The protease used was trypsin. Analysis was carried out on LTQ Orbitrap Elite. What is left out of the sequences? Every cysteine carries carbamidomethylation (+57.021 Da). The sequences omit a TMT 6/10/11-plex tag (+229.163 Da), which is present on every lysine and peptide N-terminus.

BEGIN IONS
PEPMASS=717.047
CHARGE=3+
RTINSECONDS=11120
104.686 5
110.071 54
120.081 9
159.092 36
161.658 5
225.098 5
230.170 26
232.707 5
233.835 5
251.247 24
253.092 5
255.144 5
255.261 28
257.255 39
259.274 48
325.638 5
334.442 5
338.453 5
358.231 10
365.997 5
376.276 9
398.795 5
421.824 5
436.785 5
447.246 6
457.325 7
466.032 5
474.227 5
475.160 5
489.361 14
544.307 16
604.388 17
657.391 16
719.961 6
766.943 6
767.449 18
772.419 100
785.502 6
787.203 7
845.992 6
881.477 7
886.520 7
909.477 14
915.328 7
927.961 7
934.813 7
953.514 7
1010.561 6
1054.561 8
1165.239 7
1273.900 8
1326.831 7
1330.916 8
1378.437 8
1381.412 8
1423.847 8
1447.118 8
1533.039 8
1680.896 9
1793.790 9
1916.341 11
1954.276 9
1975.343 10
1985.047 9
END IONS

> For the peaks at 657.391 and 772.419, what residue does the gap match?
Gap of 115.028 observed, consistent with residue mass 115.027 for aspartate (D).

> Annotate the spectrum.
imm(H) 110.071
imm(W) 159.092
internal DH-CO 225.098
tag ion 230.170
internal DH 253.092
b1 358.231
y1 376.276
y2 489.361
b2 544.307
y3 604.388
b3 657.391
y4 767.449
b4 772.419
a5 881.477
b5 909.477

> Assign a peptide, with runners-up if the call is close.
QWLDHWTWYDLK
Reliability: 99%
Close rivals: none

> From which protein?
Dynein heavy chain, axonemal (MGAL_10B002920, A0A8B6BVQ6), residues 2056 to 2067.